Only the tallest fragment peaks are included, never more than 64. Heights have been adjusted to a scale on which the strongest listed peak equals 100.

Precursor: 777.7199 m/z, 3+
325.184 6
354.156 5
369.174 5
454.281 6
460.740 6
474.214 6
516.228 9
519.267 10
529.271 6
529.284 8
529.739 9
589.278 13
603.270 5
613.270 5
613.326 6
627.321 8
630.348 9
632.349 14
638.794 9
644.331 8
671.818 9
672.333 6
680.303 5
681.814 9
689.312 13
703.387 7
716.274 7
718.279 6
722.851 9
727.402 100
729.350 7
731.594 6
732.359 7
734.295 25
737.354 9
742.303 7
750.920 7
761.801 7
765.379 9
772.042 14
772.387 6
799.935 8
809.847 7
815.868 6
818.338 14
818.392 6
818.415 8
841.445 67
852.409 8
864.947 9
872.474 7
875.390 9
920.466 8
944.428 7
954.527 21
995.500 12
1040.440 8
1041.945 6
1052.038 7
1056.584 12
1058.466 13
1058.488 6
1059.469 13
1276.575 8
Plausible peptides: {"EKEESMPINFATLNPQEVVR": "99%"}
PTMs: none | Elemental formula: C101H163N27O34S | Intensity explained: 52% | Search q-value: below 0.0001
Peak labels:
y5: 630.348
y6: 727.402
y7: 841.445
y8: 954.527
y15++: 864.947
b4: 516.228
b6: 734.295
b8: 944.428
b9: 1058.488
b9++: 529.739
b10++: 603.270
b11: 1276.575
b11++: 638.794
b12++: 689.312
y5-NH3: 613.326
b3-H2O: 369.174
b6-H2O: 716.274
b12-H2O++: 680.303
b13-NH3++: 737.354
precursor-NH3+++: 772.042
internal PIN: 325.184
internal KEES: 474.214
internal PINFAT: 644.331

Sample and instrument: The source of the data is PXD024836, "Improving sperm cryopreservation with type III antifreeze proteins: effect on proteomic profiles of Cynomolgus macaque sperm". Experimental condition: organism: Macaca fascicularis; material: sperm. The digestion used trypsin. Mass spectrometer used: timsTOF Pro.